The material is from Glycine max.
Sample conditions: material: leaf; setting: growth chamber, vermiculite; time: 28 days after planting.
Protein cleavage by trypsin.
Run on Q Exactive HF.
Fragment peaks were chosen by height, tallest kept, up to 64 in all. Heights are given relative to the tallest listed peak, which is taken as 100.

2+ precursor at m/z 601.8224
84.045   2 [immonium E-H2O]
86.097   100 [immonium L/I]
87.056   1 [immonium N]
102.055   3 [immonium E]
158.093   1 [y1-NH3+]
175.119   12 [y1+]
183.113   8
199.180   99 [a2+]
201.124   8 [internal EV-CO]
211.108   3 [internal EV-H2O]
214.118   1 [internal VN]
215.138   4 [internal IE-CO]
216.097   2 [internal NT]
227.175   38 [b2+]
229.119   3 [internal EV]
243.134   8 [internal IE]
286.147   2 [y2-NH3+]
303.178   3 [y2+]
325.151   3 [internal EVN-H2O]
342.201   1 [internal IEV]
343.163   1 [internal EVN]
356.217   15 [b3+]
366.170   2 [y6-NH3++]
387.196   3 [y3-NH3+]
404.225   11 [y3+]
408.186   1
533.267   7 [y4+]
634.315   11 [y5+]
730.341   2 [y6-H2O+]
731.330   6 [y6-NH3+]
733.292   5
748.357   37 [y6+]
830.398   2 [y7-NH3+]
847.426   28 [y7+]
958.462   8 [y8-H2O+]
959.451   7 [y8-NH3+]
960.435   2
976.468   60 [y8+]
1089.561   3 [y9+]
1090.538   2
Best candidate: LIEVNTETQR [99%]
Molecular formula: C50H87N15O19
Theoretical neutral mass: 1201.6303 Da
Precursor error: -0.0 ppm
Share of listed intensity explained: 97%
Observed mass: 1201.630 Da